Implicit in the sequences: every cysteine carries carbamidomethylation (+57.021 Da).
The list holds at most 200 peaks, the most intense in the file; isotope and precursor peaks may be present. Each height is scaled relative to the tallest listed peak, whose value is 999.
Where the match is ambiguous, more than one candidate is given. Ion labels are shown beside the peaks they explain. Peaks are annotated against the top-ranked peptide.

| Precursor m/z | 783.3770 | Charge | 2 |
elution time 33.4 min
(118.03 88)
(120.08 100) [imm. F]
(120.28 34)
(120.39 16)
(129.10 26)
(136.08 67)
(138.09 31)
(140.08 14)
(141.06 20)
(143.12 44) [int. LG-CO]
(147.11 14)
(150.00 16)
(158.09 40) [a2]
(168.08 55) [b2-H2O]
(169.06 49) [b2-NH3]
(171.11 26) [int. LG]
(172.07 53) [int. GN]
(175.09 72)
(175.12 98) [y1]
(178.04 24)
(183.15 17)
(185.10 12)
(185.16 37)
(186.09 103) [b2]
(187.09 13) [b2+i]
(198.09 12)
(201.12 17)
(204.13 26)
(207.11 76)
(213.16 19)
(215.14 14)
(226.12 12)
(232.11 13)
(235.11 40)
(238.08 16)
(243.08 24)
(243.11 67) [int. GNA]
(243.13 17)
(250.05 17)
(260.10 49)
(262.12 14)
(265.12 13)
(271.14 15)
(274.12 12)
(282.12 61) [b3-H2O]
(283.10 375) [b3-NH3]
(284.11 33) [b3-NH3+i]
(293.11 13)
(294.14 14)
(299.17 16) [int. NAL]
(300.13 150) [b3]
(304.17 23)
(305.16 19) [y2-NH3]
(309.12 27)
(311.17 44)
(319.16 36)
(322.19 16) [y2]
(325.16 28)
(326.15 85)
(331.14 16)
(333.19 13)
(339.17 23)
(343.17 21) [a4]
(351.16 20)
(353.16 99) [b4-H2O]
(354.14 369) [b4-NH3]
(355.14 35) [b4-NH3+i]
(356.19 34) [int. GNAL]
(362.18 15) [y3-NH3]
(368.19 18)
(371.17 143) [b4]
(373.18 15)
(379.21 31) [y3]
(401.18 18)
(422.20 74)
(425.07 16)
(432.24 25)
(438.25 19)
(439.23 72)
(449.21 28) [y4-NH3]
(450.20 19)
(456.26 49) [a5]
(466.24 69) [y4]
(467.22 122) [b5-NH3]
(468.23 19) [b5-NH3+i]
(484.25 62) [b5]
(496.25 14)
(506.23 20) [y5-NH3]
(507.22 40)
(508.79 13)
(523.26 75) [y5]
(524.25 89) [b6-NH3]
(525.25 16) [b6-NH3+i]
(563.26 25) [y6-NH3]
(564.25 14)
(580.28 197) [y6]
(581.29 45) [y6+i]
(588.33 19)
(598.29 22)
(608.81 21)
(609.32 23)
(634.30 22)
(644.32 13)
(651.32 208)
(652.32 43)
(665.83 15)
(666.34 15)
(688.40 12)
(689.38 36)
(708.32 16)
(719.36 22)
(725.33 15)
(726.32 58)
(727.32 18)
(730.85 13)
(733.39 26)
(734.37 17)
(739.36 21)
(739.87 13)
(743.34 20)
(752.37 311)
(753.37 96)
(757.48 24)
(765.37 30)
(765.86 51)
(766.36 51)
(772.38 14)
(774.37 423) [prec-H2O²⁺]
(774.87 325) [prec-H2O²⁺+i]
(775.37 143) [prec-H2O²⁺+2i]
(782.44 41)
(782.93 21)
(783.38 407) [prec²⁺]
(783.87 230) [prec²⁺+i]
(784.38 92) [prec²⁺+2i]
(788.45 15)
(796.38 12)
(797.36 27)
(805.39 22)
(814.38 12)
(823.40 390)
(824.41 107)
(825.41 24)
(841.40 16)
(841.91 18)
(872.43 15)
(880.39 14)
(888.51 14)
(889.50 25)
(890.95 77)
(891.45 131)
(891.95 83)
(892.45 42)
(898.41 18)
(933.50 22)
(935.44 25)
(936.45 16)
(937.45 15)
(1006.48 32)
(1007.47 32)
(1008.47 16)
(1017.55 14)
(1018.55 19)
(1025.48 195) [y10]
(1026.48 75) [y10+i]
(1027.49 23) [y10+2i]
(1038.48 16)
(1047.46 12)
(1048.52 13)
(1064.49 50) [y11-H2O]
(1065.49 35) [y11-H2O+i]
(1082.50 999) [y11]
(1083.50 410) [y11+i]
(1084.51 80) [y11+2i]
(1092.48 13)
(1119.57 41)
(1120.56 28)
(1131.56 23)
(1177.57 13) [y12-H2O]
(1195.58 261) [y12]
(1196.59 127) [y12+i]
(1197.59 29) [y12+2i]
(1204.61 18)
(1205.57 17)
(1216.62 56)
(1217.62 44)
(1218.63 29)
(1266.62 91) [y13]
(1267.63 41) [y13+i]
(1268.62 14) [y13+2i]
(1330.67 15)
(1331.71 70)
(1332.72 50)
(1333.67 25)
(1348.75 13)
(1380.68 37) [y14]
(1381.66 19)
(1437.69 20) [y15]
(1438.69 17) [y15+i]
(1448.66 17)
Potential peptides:
* QGNALGWATSGGSGFR 99%
Molecular formula: C67H100N22O22 | Theoretical neutral mass: 1564.7383 Da | Error: +0.8 ppm | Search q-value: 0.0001 | Order not fixed by the main ion series: W7-S10

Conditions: Recorded for this sample: method: data-dependent acquisition. Protease used: trypsin. Frag. method: HCD.